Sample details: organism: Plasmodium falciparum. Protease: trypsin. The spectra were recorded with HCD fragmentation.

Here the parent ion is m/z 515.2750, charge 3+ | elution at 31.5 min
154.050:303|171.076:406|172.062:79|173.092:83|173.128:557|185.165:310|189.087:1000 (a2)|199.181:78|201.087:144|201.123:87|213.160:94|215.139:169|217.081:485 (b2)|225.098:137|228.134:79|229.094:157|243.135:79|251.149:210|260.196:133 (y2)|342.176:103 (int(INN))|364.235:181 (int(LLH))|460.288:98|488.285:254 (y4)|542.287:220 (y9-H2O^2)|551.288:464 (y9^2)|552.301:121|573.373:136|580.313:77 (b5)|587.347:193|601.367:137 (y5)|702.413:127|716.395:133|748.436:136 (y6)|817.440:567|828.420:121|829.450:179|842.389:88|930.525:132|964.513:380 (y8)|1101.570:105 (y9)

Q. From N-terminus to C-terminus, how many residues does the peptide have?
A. Residue count: 13.

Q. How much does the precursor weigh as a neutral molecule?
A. 1542.803 Da, from (m/z − 1.00728) × 3.

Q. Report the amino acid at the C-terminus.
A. Lysine (K).

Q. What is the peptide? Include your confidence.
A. SELLHSEFINNIK, 99%